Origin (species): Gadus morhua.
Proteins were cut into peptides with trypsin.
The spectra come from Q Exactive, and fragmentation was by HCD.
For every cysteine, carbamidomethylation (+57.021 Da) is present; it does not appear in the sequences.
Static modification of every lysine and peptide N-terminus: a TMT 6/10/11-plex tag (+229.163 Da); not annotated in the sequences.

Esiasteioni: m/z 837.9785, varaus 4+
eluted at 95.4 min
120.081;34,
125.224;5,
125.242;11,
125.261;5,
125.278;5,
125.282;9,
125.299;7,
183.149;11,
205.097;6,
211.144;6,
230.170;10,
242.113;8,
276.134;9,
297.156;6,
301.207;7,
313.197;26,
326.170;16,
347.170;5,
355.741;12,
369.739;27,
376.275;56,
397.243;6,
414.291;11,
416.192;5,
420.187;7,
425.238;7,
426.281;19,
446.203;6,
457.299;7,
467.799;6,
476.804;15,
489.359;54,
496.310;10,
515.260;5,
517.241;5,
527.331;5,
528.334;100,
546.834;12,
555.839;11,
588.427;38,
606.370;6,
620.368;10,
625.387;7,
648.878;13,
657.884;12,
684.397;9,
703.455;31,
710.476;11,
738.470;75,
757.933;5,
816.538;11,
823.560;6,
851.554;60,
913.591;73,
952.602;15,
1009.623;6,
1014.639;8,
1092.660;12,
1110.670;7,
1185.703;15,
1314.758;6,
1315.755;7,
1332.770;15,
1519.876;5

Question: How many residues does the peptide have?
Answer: Residues: 29.

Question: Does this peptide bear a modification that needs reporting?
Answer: No modification to report.

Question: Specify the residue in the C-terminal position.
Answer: K = lysine.

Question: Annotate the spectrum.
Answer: 376.275 [y1]; 489.359 [y2]; 588.427 [y3]; 703.455 [y4]; 816.538 [y5]; 913.591 [y6]; 457.299 [y6²⁺]; 1014.639 [y7]; 1185.703 [y9]; 1332.770 [y10]; 301.207 [b1]; 414.291 [b2]; 528.334 [b3]; 625.387 [b4]; 738.470 [b5]; 851.554 [b6]; 952.602 [b7]; 1009.623 [b8]; 1110.670 [b9]; 1314.758 [b11]; 555.839 [y8-H2O²⁺]; 1315.755 [y10-NH3]; 657.884 [y10-H2O²⁺]; 1092.660 [b9-H2O]; 710.476 [a5]; 823.560 [a6]; 183.149 [internal PL-CO]; 205.097 [internal FG]; 211.144 [internal PL]; 276.134 [internal FGA]; 326.170 [internal PLD]; 347.170 [internal GAFA]; 420.187 [internal FGNT]; 425.238 [internal PLDV]; 120.081 [immonium F]; 230.170 [intact tag]

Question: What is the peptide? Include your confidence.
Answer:
1) AINPLITGTFGAFAGAVSVFGNTPLDVIK - confident, 99%

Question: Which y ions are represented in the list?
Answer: y1, y2, y3, y4, y5, y6, y7, y9 and y10.